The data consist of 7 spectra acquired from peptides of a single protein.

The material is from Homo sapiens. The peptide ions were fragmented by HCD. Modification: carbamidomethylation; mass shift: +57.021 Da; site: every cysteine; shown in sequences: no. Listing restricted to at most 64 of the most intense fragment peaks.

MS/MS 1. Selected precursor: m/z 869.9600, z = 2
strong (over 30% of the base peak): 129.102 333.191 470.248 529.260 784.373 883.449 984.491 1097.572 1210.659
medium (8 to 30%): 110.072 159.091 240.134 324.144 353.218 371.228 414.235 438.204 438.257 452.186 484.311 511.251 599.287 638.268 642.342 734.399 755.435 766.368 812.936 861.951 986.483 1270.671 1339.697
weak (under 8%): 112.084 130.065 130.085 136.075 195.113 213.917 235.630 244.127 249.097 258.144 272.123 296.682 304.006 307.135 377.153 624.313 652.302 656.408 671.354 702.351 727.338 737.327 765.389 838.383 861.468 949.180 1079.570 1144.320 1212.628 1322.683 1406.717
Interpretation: DGVKELLTVGQEHWK, secure, 99%
What each peak is:
y1-H2O	129.10
y8	984.49
y6	784.37
y9	1097.57
b5	529.26
y10	1210.66
y7	883.45
y2	333.19
y3	470.25
b6	642.34
y11	1339.70
internal KELL	484.31
internal HW	324.14
b5-H2O	511.25
b7	755.44
internal KEL	371.23
immonium H	110.07
immonium W	159.09
y12++	734.40
internal GQEH	452.19
internal KE-H2O	240.13
y4	599.29
internal KEL-H2O	353.22
y6-H2O	766.37
internal GVKE	414.24
b3	272.12
internal KE	258.14
y11-NH3	1322.68
y9-H2O	1079.57
y5	727.34
b13	1406.72
a3	244.13
y1-NH3	130.09

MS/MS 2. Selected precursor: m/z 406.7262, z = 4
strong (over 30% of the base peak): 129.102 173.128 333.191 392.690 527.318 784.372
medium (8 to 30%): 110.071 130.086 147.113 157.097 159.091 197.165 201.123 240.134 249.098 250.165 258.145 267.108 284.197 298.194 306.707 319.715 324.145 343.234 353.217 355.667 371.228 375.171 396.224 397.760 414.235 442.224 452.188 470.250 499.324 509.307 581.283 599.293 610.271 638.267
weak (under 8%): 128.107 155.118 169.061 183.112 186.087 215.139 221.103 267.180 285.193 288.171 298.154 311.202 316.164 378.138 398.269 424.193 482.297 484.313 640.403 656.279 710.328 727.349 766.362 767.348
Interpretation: GVKELLTVGQEHWK, secure, 99%
What each peak is:
internal TV-CO	173.13
a2	129.10
y6	784.37
b5	527.32
y2	333.19
y6++	392.69
b7++	371.23
y4	599.29
y3	470.25
internal GQEH	452.19
b4	414.24
b5-H2O	509.31
internal HW	324.15
internal TV	201.12
immonium H	110.07
y7++	442.22
internal KE-H2O	240.13
y5-NH3++	355.67
internal EH	267.11
internal KE	258.15
immonium W	159.09
b4-H2O	396.22
y1	147.11
y1-NH3	130.09
a5	499.32
internal EH-H2O	249.10
b2	157.10
y4-H2O	581.28
internal GQ	186.09
internal KELL	484.31
y6-NH3	767.35
internal TV-H2O	183.11
b6	640.40
internal LT	215.14
b3-H2O	267.18
y5-NH3	710.33
b3	285.19
y2-NH3	316.16
y6-H2O	766.36
y5	727.35

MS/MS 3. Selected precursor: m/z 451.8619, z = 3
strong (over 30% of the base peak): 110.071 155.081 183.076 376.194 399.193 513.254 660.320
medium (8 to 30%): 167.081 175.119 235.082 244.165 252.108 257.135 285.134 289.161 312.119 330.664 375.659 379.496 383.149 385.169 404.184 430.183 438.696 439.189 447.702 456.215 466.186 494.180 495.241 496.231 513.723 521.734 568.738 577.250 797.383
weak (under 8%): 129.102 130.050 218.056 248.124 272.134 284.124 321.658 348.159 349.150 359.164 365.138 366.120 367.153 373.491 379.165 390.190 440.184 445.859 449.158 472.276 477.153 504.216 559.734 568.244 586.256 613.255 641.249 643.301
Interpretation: [-17.0265]-QAEMNHFHSNR, secure, 99%
What each peak is:
y4	513.25
y5	660.32
y3	376.19
a2	155.08
y6++	399.19
b2	183.08
immonium H	110.07
b3	312.12
y7++	456.22
internal HF	285.13
y7-NH3++	447.70
internal NH	252.11
y1	175.12
y9-H2O++	577.25
y8++	521.73
y4-H2O	495.24
y6	797.38
y5++	330.66
internal MNH	383.15
y2	289.16
a3	284.12
y3-NH3	359.16
y9++	586.26
y4-H2O++	248.12
y2-NH3	272.13
y8+++	348.16
y6-H2O++	390.19
precursor-H2O+++	445.86
y10-NH3++	613.26
y5-H2O++	321.66

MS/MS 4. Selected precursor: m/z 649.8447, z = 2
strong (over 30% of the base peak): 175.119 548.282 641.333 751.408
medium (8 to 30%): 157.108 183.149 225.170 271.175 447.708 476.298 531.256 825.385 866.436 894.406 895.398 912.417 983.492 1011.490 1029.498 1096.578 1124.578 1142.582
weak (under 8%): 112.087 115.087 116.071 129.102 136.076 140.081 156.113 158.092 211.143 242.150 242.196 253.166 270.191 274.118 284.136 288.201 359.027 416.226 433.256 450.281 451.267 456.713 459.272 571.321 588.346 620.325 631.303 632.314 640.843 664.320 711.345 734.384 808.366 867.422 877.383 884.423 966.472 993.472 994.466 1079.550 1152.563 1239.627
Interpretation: RIYDYNSVIR, secure, 99%
What each peak is:
y6	751.41
b4	548.28
precursor-NH3++	641.33
y1	175.12
y8	1029.50
b4-NH3	531.26
b8	1011.49
b7	912.42
y9	1142.58
a8	983.49
a9	1096.58
y2-NH3	271.18
b9	1124.58
y1-H2O	157.11
b7-H2O++	447.71
b7-H2O	894.41
b6	825.39
y7	866.44
b7-NH3	895.40
b8-NH3	994.47
b2-NH3	253.17
y1-NH3	158.09
b5	711.35
b3	433.26
precursor-H2O++	640.84
immonium Y	136.08
immonium R-NH3	112.09
y2	288.20
b8-H2O	993.47
y6-NH3	734.38
a7	884.42
y5-NH3	571.32
b7++	456.71
b6-NH3	808.37
a2	242.20
b2	270.19
y5	588.35
b3-NH3	416.23

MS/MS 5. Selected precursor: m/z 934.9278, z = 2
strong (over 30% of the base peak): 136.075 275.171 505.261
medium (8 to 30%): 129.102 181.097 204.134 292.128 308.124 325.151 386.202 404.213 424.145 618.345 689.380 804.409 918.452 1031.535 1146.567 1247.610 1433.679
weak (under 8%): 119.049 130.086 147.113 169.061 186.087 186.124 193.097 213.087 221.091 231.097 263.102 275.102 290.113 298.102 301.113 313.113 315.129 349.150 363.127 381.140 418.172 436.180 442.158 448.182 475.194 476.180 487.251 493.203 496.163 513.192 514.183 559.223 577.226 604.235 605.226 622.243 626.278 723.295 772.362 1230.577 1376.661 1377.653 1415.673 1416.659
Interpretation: SGYQGETDLNDAITEAGK, secure, 99%
What each peak is:
immonium Y	136.08
y5	505.26
y3	275.17
y14	1433.68
y9	918.45
internal YQ	292.13
y12	1247.61
y7	689.38
b3	308.12
y2	204.13
y11	1146.57
y10	1031.54
y6	618.35
y1-H2O	129.10
y4-H2O	386.20
y8	804.41
y4	404.21
internal GY-CO	193.10
y1	147.11
y15-H2O++	772.36
b4	436.18
y1-NH3	130.09
y2-H2O	186.12
internal QGE	315.13
y13 iso1	1377.65
b6-H2O	604.24
y14-NH3	1416.66
y5-H2O	487.25
internal GYQ	349.15
internal ET	231.10
y14-H2O	1415.67
b4-H2O	418.17
b5-NH3	476.18
b5-H2O	475.19
y13	1376.66
b6	622.24
internal ET-H2O	213.09
b3-H2O	290.11
internal NDA	301.11
internal QG	186.09
internal GY	221.09
b5	493.20
y12-NH3	1230.58
b7	723.30

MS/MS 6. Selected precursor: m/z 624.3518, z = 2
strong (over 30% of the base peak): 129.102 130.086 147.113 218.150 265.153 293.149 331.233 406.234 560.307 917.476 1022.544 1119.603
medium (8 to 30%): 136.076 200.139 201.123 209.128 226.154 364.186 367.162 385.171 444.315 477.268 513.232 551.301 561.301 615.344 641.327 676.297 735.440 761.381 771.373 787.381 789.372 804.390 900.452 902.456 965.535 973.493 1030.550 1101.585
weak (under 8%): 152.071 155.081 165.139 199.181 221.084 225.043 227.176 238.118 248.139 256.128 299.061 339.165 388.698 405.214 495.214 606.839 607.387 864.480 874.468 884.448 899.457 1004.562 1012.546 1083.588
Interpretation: KPGTEQYLLAK, secure, 99%
What each peak is:
y1-H2O	129.10
y2	218.15
y3	331.23
y10	1119.60
y1	147.11
y10++	560.31
y9	1022.54
y1-NH3	130.09
b8	917.48
b7	804.39
b10	1101.59
b9	1030.55
y4	444.32
precursor-H2O++	615.34
y2-H2O	200.14
b2	226.15
internal PGTE	385.17
b2-NH3	209.13
internal PGTEQY	676.30
b10++	551.30
b6	641.33
immonium Y	136.08
internal PGTEQ	513.23
y6	735.44
y8	965.54
y2-NH3	201.12
b8-NH3	900.45
internal PG	155.08
internal PGT	256.13
b9-H2O	1012.55
y5	607.39
internal PGT-H2O	238.12
internal LL	227.18
y7	864.48
b10-H2O	1083.59
internal LL-CO	199.18
internal QYL	405.21
b8-H2O	899.46

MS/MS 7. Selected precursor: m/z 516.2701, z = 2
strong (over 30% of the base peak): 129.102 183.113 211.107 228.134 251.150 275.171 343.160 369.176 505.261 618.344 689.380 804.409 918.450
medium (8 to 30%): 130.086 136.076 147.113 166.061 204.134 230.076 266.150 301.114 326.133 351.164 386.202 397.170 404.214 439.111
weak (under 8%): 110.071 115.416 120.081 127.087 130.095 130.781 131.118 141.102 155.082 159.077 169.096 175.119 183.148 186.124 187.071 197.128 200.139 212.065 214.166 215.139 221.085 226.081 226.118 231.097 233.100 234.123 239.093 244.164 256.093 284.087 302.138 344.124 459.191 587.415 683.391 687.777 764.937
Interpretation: LNDAITEAGK, secure, 99%
What each peak is:
y5	505.26
y6	618.34
y8	804.41
y3	275.17
y7	689.38
y9	918.45
y1-H2O	129.10
b2-NH3	211.11
b3	343.16
b2	228.13
y1	147.11
y1-NH3	130.09
b4-NH3	397.17
internal NDA	301.11
b3-NH3	326.13
y4-H2O	386.20
y2	204.13
y4	404.21
internal ND	230.08
a2	200.14
internal TE	231.10
internal IT	215.14
internal IT-H2O	197.13
y2-H2O	186.12
internal DA-CO	159.08
internal DA	187.07

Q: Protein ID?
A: Sorting nexin-9 (SNX9, Q9Y5X1).

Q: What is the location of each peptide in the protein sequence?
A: KPGTEQYLLAK (213-223), DGVKELLTVGQEHWK (411-425), GVKELLTVGQEHWK (412-425), SGYQGETDLNDAITEAGK (452-469), LNDAITEAGK (460-469), QAEMNHFHSNR (549-559), RIYDYNSVIR (559-568).

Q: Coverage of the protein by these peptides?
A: Residues covered: 64; residues in the protein: 595; coverage: 11%.